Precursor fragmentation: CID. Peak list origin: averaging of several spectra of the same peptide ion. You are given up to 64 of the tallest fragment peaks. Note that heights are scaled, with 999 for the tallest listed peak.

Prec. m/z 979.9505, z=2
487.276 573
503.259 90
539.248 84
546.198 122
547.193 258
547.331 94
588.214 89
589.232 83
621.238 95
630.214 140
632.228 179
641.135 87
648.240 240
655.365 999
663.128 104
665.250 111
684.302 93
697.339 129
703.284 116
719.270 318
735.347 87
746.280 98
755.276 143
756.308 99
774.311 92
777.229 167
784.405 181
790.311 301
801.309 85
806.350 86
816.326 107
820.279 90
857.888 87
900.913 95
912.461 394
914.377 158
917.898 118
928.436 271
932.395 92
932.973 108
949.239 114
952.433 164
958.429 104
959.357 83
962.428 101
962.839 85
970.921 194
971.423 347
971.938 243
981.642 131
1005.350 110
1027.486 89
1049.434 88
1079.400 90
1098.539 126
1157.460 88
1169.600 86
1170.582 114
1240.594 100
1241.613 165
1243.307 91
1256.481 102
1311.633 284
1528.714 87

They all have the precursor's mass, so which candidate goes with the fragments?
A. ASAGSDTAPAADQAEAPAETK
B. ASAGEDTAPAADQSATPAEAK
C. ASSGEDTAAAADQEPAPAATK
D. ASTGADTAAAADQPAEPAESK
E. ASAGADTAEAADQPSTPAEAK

Answer C: ASSGEDTAAAADQEPAPAATK.

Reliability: confident, 99%
Annotation:
487.276 y5
547.193 b6
630.214 b7-H2O
648.240 b7
655.365 y7
719.270 b8
784.405 y8
790.311 b9
900.913 y19^2
912.461 y9
914.377 b11-H2O
932.395 b11
970.921 p-H2O^2
971.423 p-NH3^2
971.938 p-NH3^2 iso1
1027.486 y10
1098.539 y11
1157.460 b13-H2O
1240.594 y13
1311.633 y14